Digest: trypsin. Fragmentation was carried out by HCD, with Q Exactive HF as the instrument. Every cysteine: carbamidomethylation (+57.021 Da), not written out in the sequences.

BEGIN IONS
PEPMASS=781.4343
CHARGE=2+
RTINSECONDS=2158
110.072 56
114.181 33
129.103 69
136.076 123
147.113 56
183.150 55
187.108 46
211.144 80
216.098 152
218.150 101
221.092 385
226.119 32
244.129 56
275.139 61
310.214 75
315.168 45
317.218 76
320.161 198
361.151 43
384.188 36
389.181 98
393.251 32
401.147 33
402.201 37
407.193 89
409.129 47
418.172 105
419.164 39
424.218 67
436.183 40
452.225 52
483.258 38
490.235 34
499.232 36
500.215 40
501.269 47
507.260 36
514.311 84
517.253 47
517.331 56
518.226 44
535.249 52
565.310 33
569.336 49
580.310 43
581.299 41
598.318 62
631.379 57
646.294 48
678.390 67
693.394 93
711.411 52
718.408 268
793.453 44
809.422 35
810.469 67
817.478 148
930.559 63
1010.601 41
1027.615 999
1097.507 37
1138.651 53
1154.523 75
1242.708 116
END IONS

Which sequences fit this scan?
YGVSQPLVSNSIVAK - 0.99

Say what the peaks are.
mz,ion
147.113,y1
218.150,y2
317.218,y3
517.331,y5
631.379,y6
718.408,y7
817.478,y8
930.559,y9
1027.615,y10
514.311,y10²⁺
1242.708,y12
221.092,b2
320.161,b3
407.193,b4
535.249,b5
129.103,y1-H2O
1138.651,y11-NH3
569.336,y11-H2O²⁺
389.181,b4-H2O
518.226,b5-NH3
507.260,a5
183.150,PL-CO internal
187.108,VS internal
211.144,PL internal
216.098,SQ internal
226.119,QP internal
244.129,GVS internal
310.214,PLV internal
315.168,VSQ internal
402.201,SNSI internal
598.318,PLVSNS internal
136.076,imm. Y

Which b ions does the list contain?
b2, b3, b4 and b5.

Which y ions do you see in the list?
y1, y2, y3, y5, y6, y7, y8, y9, y10 and y12.

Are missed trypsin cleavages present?
No missed cleavages.

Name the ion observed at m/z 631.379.
The signal at m/z 631.379 corresponds to y6, namely the last 6 residues (NSIVAK), charge 1+.